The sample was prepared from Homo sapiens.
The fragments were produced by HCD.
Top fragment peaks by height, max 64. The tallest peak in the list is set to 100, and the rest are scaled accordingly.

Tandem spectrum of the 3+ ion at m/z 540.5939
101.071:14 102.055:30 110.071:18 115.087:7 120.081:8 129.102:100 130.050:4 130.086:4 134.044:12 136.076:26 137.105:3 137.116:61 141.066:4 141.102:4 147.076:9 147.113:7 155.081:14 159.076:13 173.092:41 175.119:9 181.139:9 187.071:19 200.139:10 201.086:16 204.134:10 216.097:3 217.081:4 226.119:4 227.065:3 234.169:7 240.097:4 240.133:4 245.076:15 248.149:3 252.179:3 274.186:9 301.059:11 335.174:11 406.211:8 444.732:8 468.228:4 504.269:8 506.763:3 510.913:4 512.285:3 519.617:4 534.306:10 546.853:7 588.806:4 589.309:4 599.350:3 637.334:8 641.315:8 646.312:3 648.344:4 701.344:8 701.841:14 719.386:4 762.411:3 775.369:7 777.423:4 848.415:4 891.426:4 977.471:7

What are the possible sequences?
AEQDAKEEANKAMGK, probability 0.99

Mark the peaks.
101.07 is imm. Q, 102.06 is imm. E, 129.10 is y1-H2O, 130.09 is y1-NH3, 147.11 is y1, 173.09 is a2, 201.09 is b2, 204.13 is y2, 335.17 is y3, 406.21 is y4, 534.31 is y5, 588.81 is y11++, 589.31 is y11++ iso1, 646.31 is y12++, 648.34 is y6, 701.34 is y13-H2O++, 701.84 is y13-H2O++ iso1, 719.39 is y7, 977.47 is y9

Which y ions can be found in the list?
y1, y2, y3, y4, y5, y6, y7, y9, y11 and y12.

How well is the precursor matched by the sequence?
Since the calculated m/z is 540.5946, the error works out to -1.4 ppm.